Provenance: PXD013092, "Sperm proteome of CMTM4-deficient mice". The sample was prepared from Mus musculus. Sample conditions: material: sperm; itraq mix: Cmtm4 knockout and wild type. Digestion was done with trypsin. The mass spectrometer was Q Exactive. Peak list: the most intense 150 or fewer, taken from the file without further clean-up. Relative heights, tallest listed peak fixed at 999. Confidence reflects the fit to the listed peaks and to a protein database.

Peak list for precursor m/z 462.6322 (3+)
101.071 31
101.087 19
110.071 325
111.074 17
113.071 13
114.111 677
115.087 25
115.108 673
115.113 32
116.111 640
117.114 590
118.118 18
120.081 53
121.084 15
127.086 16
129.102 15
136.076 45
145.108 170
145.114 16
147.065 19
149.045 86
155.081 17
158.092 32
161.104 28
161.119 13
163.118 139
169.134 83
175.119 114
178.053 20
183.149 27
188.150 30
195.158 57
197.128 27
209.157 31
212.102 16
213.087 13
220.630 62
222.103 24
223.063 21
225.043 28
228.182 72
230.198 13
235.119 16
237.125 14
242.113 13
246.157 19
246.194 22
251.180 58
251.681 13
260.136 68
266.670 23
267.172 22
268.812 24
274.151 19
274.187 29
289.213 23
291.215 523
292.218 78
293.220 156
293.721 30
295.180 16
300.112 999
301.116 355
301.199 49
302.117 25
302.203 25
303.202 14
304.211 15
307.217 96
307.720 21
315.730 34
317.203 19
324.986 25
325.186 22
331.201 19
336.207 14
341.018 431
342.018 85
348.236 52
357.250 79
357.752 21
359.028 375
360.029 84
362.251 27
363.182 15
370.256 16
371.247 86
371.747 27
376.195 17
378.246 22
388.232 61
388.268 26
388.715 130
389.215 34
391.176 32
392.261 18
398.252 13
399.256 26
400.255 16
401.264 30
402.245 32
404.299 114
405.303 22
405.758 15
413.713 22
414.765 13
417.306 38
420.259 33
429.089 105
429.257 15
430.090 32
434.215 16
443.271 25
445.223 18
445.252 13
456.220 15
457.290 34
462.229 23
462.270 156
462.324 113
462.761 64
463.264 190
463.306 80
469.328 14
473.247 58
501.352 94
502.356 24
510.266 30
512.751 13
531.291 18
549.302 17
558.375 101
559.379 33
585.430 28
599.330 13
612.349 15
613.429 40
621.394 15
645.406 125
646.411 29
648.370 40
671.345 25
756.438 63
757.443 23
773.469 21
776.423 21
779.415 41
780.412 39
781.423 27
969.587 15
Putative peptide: (+144.10)-K(+144.10)PVQSGPLK(+144.10), very high
PTMs: an iTRAQ 4-plex tag on the N-terminus, an iTRAQ 4-plex tag on K1 and an iTRAQ 4-plex tag on K9
Molecular formula: C55[13C]9H112N15[15N]3O15
Precursor mass error: -1.4 ppm
Matched intensity: 42%
Cleavages seen: 7 of 8
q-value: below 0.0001
Residues the ladder does not order: P2-V3
Peak identities: y1 291.215, y2 404.299, y3 501.352, y3²⁺ 251.180, y4 558.375, y5 645.406, y6 773.469, y8 969.587, b1 417.306, b1²⁺ 209.157, b3 613.429, b3²⁺ 307.217, b4²⁺ 371.247, b5²⁺ 414.765, b6²⁺ 443.271, y1-NH3 274.187, y6-NH3 756.438, b5-H2O²⁺ 405.758, a3 585.430, int(SGP) 242.113, int(PVQ) 325.186, imm Q 101.071, intact tag 145.108, tag reporter 114.111, tag reporter 115.108, tag reporter 115.113, tag reporter 116.111, tag reporter 117.114, tag reporter M+1 118.118, y3²⁺ M+1 251.681, y1 M+1 292.218, b3²⁺ M+1 307.720, b4²⁺ M+1 371.747, y2 M+1 405.303, y3 M+1 502.356, y4 M+1 559.379, y5 M+1 646.411, y6-NH3 M+1 757.443